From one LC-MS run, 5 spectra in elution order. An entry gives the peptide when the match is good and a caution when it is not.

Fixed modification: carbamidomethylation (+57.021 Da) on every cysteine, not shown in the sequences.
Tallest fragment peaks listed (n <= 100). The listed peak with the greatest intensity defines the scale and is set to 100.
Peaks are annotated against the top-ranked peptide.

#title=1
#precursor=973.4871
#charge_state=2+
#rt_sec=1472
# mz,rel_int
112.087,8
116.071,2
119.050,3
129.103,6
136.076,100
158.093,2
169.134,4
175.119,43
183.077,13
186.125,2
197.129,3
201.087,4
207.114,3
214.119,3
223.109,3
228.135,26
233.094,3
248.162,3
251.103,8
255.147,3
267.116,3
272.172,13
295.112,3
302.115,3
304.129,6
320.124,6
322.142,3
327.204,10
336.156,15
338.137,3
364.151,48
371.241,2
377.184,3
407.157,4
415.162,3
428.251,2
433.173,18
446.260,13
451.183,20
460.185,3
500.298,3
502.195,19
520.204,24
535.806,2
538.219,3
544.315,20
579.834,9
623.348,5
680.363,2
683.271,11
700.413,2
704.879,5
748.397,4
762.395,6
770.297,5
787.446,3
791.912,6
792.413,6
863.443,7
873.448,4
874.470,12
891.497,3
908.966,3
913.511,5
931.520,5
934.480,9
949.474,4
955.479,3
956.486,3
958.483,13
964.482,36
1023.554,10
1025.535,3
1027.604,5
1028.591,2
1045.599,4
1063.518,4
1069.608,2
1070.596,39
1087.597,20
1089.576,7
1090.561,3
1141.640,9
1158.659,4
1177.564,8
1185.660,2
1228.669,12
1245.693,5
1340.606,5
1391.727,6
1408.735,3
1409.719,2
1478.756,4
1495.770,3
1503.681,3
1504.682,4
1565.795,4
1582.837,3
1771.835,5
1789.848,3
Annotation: R-NH3 immonium 112.09, Y immonium 136.08, y1-NH3+ 158.09, internal PV-CO 169.13, y1+ 175.12, b2-H2O+ 183.08, internal PV 197.13, b2+ 201.09, internal YS-CO 223.11, internal YS-H2O 233.09, internal YS 251.10, internal AYS-H2O 304.13, internal YSS-H2O 320.12, internal AYS 322.14, a3+ 336.16, internal YSS 338.14, b3+ 364.15, b4-H2O+ 433.17, b4+ 451.18, y4-NH3+ 500.30, b5-H2O+ 520.20, y10-NH3++ 535.81, b5+ 538.22, y10++ 544.32, y11++ 579.83, y12++ 623.35, b6-H2O+ 683.27, y6-NH3+ 700.41, y13++ 704.88, y14++ 748.40, b7-H2O+ 770.30, y7-NH3+ 787.45, y15++ 791.91, y15++ iso1 792.41, y16++ 873.45, y8-NH3+ 874.47, y8+ 891.50, y17++ 908.97, p-H2O++ 964.48, y10-H2O+ 1069.61, y10-NH3+ 1070.60, y11-NH3+ 1141.64, y11+ 1158.66, y12-NH3+ 1228.67, y12+ 1245.69, y13-NH3+ 1391.73, y13+ 1408.74, y14-NH3+ 1478.76, y14+ 1495.77, y15-NH3+ 1565.80, y15+ 1582.84, b17+ 1771.84
Proposed peptide: (+42.01)-SAYSSYSAPVSSSLSVRR
ID confidence: 99%
Elemental formula: C83H132N24O30
Error: +2.8 ppm
Share of listed intensity explained: 68%
Backbone bonds with an ion: 10 of 17
Species: Homo sapiens
Order not shown by the fragments: P9-V10, S11-R17

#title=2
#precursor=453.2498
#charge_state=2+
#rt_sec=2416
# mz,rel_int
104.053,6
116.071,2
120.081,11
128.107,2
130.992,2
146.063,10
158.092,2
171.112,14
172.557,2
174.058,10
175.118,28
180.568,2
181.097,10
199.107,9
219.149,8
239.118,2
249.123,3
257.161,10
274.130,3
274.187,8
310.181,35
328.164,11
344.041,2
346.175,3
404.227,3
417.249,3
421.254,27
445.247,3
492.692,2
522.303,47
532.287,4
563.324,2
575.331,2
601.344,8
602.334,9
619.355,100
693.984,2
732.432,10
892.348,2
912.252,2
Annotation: M immonium 104.05, F immonium 120.08, a1+ 146.06, y1-NH3+ 158.09, internal PT-CO 171.11, b1+ 174.06, y1+ 175.12, internal PT-H2O 181.10, internal PT 199.11, internal TF 249.12, y2-NH3+ 257.16, y2+ 274.19, y5++ 310.18, internal PTF-H2O 328.16, internal PTF 346.18, y3-NH3+ 404.23, y3+ 421.25, internal PTFV 445.25, y4+ 522.30, y5-H2O+ 601.34, y5-NH3+ 602.33, y5+ 619.36, y6+ 732.43
Proposed peptide: (+42.01)-MLPTFVR
ID confidence: 99%
Elemental formula: C42H68N10O10S
Error: +1.1 ppm
Share of listed intensity explained: 90%
Backbone bonds with an ion: 6 of 6
Order not shown by the fragments: none

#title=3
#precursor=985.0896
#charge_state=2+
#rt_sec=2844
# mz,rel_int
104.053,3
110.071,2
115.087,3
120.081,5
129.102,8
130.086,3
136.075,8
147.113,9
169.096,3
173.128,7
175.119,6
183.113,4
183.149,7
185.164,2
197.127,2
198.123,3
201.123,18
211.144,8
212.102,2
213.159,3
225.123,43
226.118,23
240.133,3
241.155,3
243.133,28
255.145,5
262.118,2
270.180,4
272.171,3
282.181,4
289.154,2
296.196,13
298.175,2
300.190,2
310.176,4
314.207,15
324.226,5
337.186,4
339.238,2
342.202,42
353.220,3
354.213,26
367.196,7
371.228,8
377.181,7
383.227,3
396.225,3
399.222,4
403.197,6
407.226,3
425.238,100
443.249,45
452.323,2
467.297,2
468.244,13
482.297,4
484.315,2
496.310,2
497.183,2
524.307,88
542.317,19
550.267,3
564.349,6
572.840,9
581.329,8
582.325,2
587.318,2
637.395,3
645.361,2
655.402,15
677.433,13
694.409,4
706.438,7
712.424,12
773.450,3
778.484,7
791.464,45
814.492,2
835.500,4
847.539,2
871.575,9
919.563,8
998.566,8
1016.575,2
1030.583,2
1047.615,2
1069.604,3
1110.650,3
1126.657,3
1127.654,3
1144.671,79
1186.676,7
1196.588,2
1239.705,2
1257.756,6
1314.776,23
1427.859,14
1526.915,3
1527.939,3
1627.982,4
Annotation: y1-H2O+ 129.10, y1-NH3+ 130.09, Y immonium 136.08, y1+ 147.11, internal VT-CO 173.13, internal VT-H2O 183.11, internal IP-CO 183.15, internal LV-CO 185.16, internal PQ-CO 198.12, internal VT 201.12, internal IP 211.14, internal LV 213.16, b2-H2O+ 225.12, internal PQ 226.12, b2+ 243.13, internal VLG 270.18, internal VTV-H2O 282.18, internal VTV 300.19, y2+ 310.18, a3+ 314.21, internal PII 324.23, internal KPI 339.24, b3+ 342.20, internal PQK 354.21, y3+ 367.20, internal TVLG 371.23, internal GIPQ 396.23, b4-H2O+ 425.24, b4+ 443.25, internal KPII 452.32, internal IPQK 467.30, y4+ 468.24, internal PIITG 482.30, y9++ 524.31, b5+ 542.32, internal PQKPI 564.35, y10++ 572.84, y5+ 581.33, b6-H2O+ 637.40, internal PIITGY 645.36, b6+ 655.40, internal PQKPII 677.43, y6+ 694.41, b7+ 712.42, y7-H2O+ 773.45, y7+ 791.46, y15++ 814.49, y8+ 919.56, y9-NH3+ 1030.58, y9+ 1047.62, y10-H2O+ 1126.66, y10-NH3+ 1127.65, y10+ 1144.67, y11+ 1257.76, y12+ 1314.78, y13+ 1427.86, y14+ 1526.92, y15+ 1627.98
Proposed peptide: (+42.01)-SLVTVLGIPQKPIITGYK
ID confidence: 99%
Elemental formula: C93H157N21O25
Error: -0.7 ppm
Share of listed intensity explained: 84%
Backbone bonds with an ion: 16 of 17
Species: Homo sapiens
Order not shown by the fragments: S1-L2

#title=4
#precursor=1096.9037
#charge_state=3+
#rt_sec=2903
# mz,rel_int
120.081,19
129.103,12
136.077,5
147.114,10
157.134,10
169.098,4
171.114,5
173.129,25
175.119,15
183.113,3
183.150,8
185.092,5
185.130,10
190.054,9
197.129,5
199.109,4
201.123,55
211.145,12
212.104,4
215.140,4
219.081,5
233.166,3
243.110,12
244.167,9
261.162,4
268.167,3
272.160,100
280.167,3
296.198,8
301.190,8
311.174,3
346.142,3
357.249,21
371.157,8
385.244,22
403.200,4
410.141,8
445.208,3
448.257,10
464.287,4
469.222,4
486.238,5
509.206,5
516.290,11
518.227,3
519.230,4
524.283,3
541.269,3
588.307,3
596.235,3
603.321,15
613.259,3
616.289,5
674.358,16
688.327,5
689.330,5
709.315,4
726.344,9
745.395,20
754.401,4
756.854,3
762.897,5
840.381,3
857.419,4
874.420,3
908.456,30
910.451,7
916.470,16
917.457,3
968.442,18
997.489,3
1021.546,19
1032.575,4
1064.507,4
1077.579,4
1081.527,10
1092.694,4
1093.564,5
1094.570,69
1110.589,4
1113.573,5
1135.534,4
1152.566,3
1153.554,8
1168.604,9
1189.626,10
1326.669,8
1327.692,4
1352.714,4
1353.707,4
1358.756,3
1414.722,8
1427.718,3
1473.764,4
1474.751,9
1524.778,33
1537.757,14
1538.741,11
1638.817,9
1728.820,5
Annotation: F immonium 120.08, Y immonium 136.08, internal AI-CO 157.13, internal VA 171.11, a2+ 173.13, y1+ 175.12, b2-H2O+ 183.11, internal IP-CO 183.15, internal PS 185.09, internal AI 185.13, internal PT 199.11, b2+ 201.12, internal IP 211.15, internal NP 212.10, internal FL-CO 233.17, internal NQ 243.11, a3+ 244.17, internal FL 261.16, b3+ 272.16, a4+ 357.25, internal PSGE 371.16, b4+ 385.24, b5-H2O+ 464.29, y5+ 516.29, y6+ 603.32, internal PSGENQ 613.26, y7+ 674.36, y8+ 745.40, y15++ 762.90, y9+ 908.46, b10+ 997.49, y10+ 1021.55, b11-NH3+ 1093.56, b11+ 1110.59, y11+ 1168.60, y13+ 1326.67, y14+ 1427.72, y15+ 1524.78, y16+ 1638.82
Proposed peptide: TVAIPSGENQIN(+0.98)QIALNPTGTFLYAASGNAVR
ID confidence: 35%
Other candidates: TVAIPSGENQINQIALNPTGTFLYAASGNAVR at M+1 (prob. 30%); TVAIPSGENQINQ(+0.98)IALNPTGTFLYAASGNAVR (prob. 30%)
Species: Homo sapiens

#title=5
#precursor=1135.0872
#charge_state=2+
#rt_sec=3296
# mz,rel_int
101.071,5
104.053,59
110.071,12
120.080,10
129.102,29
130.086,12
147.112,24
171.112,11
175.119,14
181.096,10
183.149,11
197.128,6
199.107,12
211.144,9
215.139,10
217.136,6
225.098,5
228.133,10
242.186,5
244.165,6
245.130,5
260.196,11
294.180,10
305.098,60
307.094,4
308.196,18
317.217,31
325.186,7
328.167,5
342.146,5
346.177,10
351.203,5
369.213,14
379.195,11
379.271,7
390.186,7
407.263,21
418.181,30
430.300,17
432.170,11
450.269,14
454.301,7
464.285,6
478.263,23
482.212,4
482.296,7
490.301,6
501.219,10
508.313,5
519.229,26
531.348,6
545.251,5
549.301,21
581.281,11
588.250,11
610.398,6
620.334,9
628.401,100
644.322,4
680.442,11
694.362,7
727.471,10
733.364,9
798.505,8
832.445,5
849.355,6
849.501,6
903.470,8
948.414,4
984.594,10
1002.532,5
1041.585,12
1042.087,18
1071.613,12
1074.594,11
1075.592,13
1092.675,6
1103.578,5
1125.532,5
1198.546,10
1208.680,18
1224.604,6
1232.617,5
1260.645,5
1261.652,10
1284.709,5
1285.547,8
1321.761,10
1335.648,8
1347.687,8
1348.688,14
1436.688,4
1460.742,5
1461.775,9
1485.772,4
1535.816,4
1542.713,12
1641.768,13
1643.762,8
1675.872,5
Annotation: Q immonium 101.07, M immonium 104.05, H immonium 110.07, y1-H2O+ 129.10, y1-NH3+ 130.09, y1+ 147.11, internal AV 171.11, internal PT-H2O 181.10, internal VP 197.13, internal PT 199.11, internal IT 215.14, internal MI-CO 217.14, internal HS 225.10, y2-H2O+ 242.19, internal MI 245.13, y2+ 260.20, b2+ 305.10, y3+ 317.22, internal MIT-H2O 328.17, internal MIT 346.18, internal AVPT 369.21, a3+ 390.19, b3+ 418.18, y4+ 430.30, internal TSQD 432.17, internal HSWA 482.21, internal PTLGL 482.30, b4-H2O+ 501.22, b4+ 519.23, y5+ 531.35, b5-H2O+ 588.25, y6+ 628.40, y7+ 727.47, y8+ 798.51, b8+ 948.41, y10+ 1071.61, b10+ 1198.55, y11+ 1208.68, y12+ 1321.76, b13+ 1542.71, b14+ 1641.77
Proposed peptide: (+42.01)-MMITSQDVLHSWAVPTLGLK
ID confidence: 99%
Elemental formula: C102H165N25O29S2
Error: -2.1 ppm
Share of listed intensity explained: 57%
Backbone bonds with an ion: 14 of 19
Species: Homo sapiens
Order not shown by the fragments: M1-M2, S5-V8, S11-W12

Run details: Sample from Homo sapiens. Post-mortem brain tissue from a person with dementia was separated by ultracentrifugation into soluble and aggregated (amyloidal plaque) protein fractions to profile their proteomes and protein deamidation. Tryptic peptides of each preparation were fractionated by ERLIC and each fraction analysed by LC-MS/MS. Sample details: run type: fraction series; material: post-mortem brain tissue; clinical group: dementia; fraction: ERLIC fraction 04. For digestion, trypsin was used. Fragmentation = HCD.